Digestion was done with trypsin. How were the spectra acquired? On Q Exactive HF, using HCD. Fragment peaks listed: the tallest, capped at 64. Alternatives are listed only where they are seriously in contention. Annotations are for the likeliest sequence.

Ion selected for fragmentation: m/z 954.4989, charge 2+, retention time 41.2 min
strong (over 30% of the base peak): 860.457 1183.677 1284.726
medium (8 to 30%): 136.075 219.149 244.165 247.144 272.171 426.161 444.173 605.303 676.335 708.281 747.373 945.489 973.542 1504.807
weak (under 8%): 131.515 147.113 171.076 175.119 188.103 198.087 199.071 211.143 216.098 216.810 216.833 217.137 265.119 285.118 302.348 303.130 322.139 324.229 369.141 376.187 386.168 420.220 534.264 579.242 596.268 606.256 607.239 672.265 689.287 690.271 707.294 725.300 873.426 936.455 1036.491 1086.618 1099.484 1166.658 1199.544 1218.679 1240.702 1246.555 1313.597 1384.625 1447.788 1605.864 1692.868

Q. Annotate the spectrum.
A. 175.119 (y1 +R), 420.220 (y4 +GST), 534.264 (y5 +N), 605.303 (y6 +A), 676.335 (y7 +A), 747.373 (y8 +A), 860.457 (y9 +I), 973.542 (y10 +I), 1086.618 (y11 +L), 1183.677 (y12 +P), 1284.726 (y13 +T), 1447.788 (y14 +Y), 1504.807 (y15 +G), 1605.864 (y16 +T), 216.098 (b2 +QS), 303.130 (b3 +S), 1166.658 (y12-NH3), 198.087 (b2-H2O), 199.071 (b2-NH3), 285.118 (b3-H2O), 386.168 (b4-H2O), 444.173 (b5-NH3), 606.256 (b6-H2O), 607.239 (b6-NH3), 707.294 (b7-H2O), 708.281 (b7-NH3), 188.103 (a2), 945.489 (prec-H2O 2+), 211.143 (int. PL), 265.119 (int. YT), 322.139 (int. TGY), 324.229 (int. PLI), 136.075 (immonium Y)

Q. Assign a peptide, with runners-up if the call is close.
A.
  QSSTGYTPLIIAAANGSTR 0.99

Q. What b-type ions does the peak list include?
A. b2 and b3.

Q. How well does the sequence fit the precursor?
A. The deviation from the calculated m/z of 954.4947 is +4.4 ppm.